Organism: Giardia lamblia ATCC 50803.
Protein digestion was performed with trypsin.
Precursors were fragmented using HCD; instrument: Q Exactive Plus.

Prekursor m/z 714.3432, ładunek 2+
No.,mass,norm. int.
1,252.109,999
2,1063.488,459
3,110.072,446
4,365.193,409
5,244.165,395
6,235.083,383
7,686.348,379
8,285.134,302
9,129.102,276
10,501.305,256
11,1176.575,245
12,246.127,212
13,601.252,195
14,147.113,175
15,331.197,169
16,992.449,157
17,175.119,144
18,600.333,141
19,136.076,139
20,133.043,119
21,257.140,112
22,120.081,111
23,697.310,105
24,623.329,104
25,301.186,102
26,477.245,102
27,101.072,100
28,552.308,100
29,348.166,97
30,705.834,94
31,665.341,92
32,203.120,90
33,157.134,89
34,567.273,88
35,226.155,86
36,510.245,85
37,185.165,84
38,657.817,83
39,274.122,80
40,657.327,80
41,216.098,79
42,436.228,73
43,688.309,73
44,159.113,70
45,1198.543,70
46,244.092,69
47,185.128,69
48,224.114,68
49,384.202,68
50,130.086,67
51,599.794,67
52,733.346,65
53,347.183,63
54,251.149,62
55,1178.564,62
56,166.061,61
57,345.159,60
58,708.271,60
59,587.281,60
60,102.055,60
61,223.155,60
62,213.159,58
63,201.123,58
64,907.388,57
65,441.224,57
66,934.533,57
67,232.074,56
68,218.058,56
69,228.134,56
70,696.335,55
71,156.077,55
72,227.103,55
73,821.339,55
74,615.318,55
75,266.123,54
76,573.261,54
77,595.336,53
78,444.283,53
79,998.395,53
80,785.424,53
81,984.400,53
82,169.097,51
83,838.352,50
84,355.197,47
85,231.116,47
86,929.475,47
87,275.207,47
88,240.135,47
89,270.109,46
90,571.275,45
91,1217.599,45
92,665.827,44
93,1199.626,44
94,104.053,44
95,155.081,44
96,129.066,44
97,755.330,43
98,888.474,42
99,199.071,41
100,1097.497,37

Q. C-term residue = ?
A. Lysine, K.

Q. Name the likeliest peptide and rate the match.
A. {"NHIAC(+57.02)VC(+57.02)ELSPK": "high"}

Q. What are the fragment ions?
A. E immonium 102.055 | H immonium 110.072 | y1-H2O 129.102 | y1-NH3 130.086 | C(cam) immonium 133.043 | y1 147.113 | internal-IA-CO 157.134 | internal-IA 185.128 | internal-LS 201.123 | internal-HI-CO 223.155 | a2 224.114 | y2-H2O 226.155 | internal-AC(+57.02) 232.074 | b2-NH3 235.083 | y2 244.165 | internal-HI 251.149 | b2 252.109 | y3 331.197 | internal-IAC(+57.02) 345.159 | b3-H2O 347.183 | b6 2+ 348.166 | b3 365.193 | b4 436.228 | y4 444.283 | y11 2+ 657.327 | precursor-NH3 2+ 705.834 | y6 733.346 | b8 984.400 | y8 992.449 | y9 1063.488 | b9 1097.497 | y10 1176.575

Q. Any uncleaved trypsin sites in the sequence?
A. Missed cleavages: none.

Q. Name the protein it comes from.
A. Ankyrin repeat protein 1 (GL50803_0017060, A8B820, Giardia intestinalis), residues 482 to 493.

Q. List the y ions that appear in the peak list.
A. y1, y2, y3, y4, y6, y8, y9, y10 and y11.

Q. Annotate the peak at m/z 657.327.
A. The identity of the m/z 657.327 peak is y11 2+: the last 11 residues (HIACVCELSPK), charge 2+.